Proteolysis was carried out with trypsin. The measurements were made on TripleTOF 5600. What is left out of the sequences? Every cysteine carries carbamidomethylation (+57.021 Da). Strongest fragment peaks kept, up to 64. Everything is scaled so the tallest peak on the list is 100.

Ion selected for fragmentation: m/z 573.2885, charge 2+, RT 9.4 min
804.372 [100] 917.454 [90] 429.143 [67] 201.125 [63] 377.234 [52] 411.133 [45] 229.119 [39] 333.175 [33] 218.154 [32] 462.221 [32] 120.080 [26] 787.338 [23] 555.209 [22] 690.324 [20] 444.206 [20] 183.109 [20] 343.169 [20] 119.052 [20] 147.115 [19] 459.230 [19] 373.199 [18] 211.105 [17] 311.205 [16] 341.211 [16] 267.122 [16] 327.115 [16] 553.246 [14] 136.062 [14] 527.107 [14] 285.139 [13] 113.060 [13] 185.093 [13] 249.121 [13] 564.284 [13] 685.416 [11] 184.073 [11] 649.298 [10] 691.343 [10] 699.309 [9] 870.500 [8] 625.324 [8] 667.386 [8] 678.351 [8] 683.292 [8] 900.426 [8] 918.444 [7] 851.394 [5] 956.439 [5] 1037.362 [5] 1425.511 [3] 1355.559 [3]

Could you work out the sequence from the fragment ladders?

For precursor m/z 573.2885 and charge 2+: neutral mass 1144.562 Da.

y ions, from the C-terminus, starting at water plus a proton (19.018):
y1 147.115: +128.097 = K
y2 218.154: +71.039 = A
y3 333.175: +115.021 = D
y4 462.221: +129.046 = E
y6 690.324: +228.103 = a mass that would fit D + L/I, or E + V, or M + P, or N + N
y7 804.372: +114.048 = N
y8 917.454: +113.082 = L/I
From the final y ion to the full peptide (MH+): 228.12 = a mass that would fit D + L/I, or E + V

These steps get as far as [228.12 Da]LN[228.103 Da]EDAK, leaving the gaps open. L = Leu or Ile.

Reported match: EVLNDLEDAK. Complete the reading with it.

228.12 = EV (calculated 228.111)
228.103 = DL (calculated 228.111)
Its calculated mass is 1144.561 Da, and the precursor gives 1144.562.

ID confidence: 99%
Matched peaks: 147.12 y1, 201.13 a2, 211.11 b2-H2O, 218.15 y2, 229.12 b2, 333.18 y3, 444.21 y4-H2O, 459.23 y8^2, 462.22 y4, 564.28 prec-H2O^2, 690.32 y6, 787.34 y7-NH3, 804.37 y7, 900.43 y8-NH3, 917.45 y8